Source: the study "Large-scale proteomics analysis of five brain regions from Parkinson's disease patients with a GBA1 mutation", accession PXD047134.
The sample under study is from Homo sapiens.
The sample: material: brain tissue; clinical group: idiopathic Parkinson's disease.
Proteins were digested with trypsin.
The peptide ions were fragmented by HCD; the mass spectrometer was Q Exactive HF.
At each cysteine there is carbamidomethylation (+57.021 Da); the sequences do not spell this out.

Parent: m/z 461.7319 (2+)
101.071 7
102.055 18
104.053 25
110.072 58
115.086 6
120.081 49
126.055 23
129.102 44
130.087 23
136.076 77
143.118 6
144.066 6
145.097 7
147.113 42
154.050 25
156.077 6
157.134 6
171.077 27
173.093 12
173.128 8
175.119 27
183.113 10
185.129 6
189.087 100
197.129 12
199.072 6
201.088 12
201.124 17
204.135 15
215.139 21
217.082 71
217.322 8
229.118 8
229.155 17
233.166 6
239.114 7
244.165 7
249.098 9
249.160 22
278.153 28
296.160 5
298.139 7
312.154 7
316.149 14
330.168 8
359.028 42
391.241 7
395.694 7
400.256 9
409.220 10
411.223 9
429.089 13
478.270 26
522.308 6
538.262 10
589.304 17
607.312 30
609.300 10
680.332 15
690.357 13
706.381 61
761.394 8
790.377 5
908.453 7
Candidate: SEVESLMK
Reliability: firm
Chemical formula: C38H67N9O15S | Mass error: +1.6 ppm | Matched intensity: 43% | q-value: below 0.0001 | Precursor neutral mass: 921.449 Da
What each peak is: 147.113 is y1 | 278.153 is y2 | 391.241 is y3 | 478.270 is y4 | 607.312 is y5 | 706.381 is y6 | 217.082 is b2 | 316.149 is b3 | 129.102 is y1-H2O | 130.087 is y1-NH3 | 589.304 is y5-H2O | 199.072 is b2-H2O | 298.139 is b3-H2O | 189.087 is a2 | 312.154 is int ESL-H2O | 330.168 is int ESL | 102.055 is immonium E | 104.053 is immonium M